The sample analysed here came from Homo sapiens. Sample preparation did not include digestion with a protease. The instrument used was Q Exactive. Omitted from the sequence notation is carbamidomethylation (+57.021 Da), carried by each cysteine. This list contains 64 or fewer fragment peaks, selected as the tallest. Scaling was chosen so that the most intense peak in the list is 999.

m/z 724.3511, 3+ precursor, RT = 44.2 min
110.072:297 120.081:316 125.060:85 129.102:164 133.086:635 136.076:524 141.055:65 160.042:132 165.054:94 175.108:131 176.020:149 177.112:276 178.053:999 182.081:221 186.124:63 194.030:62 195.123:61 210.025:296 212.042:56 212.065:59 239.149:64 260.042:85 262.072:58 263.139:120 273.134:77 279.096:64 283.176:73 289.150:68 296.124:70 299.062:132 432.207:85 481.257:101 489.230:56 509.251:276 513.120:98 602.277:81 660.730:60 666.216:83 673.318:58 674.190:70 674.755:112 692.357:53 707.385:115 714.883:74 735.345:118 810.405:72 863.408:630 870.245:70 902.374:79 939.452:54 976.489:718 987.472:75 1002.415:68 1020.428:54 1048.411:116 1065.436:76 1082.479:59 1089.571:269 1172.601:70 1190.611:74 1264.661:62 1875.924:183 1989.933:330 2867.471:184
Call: [-17.0265]-QLFHPEQLITGKEDAANNY
How sure: very likely, 90%
Alternatives: [-17.0265]-QIFHPEQLITGKEDAANNY (long shot, 10%)
The sequence fits with Ile and with Leu.
Elemental formula: C97H143N25O32; Calculated monoisotopic mass: 2170.0331 Da; Mass error: -0.7 ppm; Explained intensity: 42%; Precursor neutral mass: 2170.031 Da
Assignments (best match):
110.072 297 Imm-H
120.081 316 Imm-F
125.060 85 n/a
129.102 164 n/a
133.086 635 n/a
136.076 524 Imm-Y
141.055 65 n/a
160.042 132 n/a
165.054 94 n/a
175.108 131 n/a
176.020 149 n/a
177.112 276 n/a
178.053 999 n/a
182.081 221 y1
186.124 63 internal-GK
194.030 62 n/a
195.123 61 n/a
210.025 296 n/a
212.042 56 n/a
212.065 59 n/a
239.149 64 n/a
260.042 85 n/a
262.072 58 n/a
263.139 120 n/a
273.134 77 n/a
279.096 64 y2-17
283.176 73 n/a
289.150 68 n/a
296.124 70 y2
299.062 132 n/a
432.207 85 b7^2
481.257 101 a4
489.230 56 n/a
509.251 276 b4
513.120 98 n/a
602.277 81 n/a
660.730 60 n/a
666.216 83 n/a
673.318 58 n/a
674.190 70 n/a
674.755 112 n/a
692.357 53 n/a
707.385 115 n/a
714.883 74 n/a
735.345 118 b6
810.405 72 b14^2
863.408 630 b7
870.245 70 n/a
902.374 79 n/a
939.452 54 n/a
976.489 718 b8
987.472 75 n/a
1002.415 68 n/a
1020.428 54 n/a
1048.411 116 n/a
1065.436 76 y10-17
1082.479 59 y10
1089.571 269 b9
1172.601 70 b10-18
1190.611 74 b10
1264.661 62 n/a
1875.924 183 b17
1989.933 330 n/a
2867.471 184 n/a